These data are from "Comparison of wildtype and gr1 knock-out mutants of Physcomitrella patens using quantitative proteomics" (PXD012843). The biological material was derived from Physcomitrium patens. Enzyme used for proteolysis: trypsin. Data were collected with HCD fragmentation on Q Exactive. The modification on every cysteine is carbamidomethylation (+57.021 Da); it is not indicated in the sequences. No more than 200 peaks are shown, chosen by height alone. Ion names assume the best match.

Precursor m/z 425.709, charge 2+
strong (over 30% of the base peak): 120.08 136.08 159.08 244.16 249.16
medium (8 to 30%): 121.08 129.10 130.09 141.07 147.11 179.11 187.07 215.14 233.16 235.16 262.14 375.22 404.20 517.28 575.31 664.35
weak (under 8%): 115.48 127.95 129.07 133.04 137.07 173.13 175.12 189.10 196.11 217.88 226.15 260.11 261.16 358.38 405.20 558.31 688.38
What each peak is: y1 (147.11) | y2 (244.16) | y3 (404.20) | y4 (517.28) | y5 (664.35) | b2 (187.07) | y1-H2O (129.10) | y1-NH3 (130.09) | y2-H2O (226.15) | a2 (159.08) | int(FI-CO) (233.16) | int(FI) (261.16) | Imm-F (120.08) | Imm-C(cam) (133.04) | y3 isotope (405.20)
Best hit: DAFICPK
Confidence in the match: high
Mods: only the fixed ones; Share of listed intensity explained: 57%; Bond coverage: 5 of 6; From protein: Porphobilinogen deaminase, chloroplastic (LOC112282646, A0A2K1KK12); Observed mass: 849.403 Da; Residues whose order the peaks leave open: D1-A2